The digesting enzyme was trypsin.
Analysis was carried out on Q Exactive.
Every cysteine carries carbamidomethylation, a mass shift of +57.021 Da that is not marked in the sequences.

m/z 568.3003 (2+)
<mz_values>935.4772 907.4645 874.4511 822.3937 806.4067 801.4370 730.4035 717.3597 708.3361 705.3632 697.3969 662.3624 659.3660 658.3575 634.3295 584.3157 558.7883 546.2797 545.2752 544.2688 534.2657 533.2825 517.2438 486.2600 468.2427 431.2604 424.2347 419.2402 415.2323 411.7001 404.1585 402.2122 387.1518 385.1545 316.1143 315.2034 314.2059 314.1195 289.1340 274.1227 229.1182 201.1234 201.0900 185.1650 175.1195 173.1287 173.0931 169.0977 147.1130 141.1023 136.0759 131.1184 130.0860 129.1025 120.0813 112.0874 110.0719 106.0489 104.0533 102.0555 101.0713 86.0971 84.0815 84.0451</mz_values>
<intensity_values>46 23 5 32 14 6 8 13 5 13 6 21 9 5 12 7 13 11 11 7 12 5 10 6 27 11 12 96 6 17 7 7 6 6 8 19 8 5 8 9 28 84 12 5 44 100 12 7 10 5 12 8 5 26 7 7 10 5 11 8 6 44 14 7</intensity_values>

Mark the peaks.
173.13 a2
419.24 y3
201.12 b2
935.48 y7
175.12 y1
86.10 L/I immonium
822.39 y6
468.24 y7 2+
662.36 y5
411.70 y6 2+
84.08 K-NH3 immonium
717.36 b6
534.27 y4
517.24 y4-NH3
274.12 int LC
289.13 int CK
314.21 b3
404.16 int CKD
112.09 R-NH3 immonium
120.08 F immonium
402.21 y3-NH3

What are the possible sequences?
#1 TVLCKDPFR (0.99)